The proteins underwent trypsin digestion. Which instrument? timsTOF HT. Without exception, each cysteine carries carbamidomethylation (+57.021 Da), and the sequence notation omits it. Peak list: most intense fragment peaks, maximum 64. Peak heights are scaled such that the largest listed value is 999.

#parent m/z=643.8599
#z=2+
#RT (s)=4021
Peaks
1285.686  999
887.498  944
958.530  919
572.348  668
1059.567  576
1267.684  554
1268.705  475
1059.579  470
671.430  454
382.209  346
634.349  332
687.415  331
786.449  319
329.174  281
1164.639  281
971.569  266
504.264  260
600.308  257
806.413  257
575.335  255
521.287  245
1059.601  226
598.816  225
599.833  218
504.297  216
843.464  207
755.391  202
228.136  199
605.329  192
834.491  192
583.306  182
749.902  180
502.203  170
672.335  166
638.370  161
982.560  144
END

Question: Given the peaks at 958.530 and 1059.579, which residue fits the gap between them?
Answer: Measured gap 101.049 versus residue mass 101.048: a match to threonine (T).

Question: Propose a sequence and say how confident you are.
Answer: NLTATDVVNAIR [confident, 99%]

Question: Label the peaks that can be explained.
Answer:
b2 228.136
b4-H2O 382.209
y10-H2O++ 521.287
y5 572.348
y6 671.430
y7 786.449
y8 887.498
y9 958.530
y10 1059.579

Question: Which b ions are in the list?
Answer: b2.

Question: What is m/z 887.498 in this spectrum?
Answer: The peak at m/z 887.498 comes from y8, that is, the last 8 residues (TDVVNAIR), charge 1+.

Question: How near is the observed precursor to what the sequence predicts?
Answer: Theory gives m/z 643.8568; the error is then +4.8 ppm.